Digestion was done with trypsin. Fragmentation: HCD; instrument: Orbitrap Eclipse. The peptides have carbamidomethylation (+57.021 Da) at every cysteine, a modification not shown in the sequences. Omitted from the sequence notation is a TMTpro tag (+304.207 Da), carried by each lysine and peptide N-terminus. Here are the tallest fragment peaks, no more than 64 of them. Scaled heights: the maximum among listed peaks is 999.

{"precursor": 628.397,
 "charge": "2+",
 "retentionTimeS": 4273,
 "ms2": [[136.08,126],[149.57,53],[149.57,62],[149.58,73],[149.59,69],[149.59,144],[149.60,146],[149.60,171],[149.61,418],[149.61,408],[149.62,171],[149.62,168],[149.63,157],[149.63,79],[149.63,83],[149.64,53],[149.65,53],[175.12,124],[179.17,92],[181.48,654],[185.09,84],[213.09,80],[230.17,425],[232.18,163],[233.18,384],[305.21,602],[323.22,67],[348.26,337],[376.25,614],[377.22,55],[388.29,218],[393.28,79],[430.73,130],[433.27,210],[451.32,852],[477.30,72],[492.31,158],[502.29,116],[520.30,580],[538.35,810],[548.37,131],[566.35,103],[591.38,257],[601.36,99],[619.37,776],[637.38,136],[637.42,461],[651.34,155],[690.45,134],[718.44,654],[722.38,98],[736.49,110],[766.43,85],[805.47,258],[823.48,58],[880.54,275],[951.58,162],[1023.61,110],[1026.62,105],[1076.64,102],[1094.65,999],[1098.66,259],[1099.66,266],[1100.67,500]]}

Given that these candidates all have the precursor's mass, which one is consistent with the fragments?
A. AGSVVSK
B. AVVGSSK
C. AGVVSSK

A, that is, AGSVVSK. The b and y ions that match come to 11 for A, 6 for B and 7 for C.

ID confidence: firm
Annotation: 305.21 (intact tag), 348.26 (a1), 376.25 (b1), 433.27 (b2), 451.32 (y1), 492.31 (a3), 502.29 (b3-H2O), 520.30 (b3), 538.35 (y2), 591.38 (a4), 601.36 (b4-H2O), 619.37 (b4), 637.42 (y3), 690.45 (a5), 718.44 (b5), 736.49 (y4), 805.47 (b6), 880.54 (y6)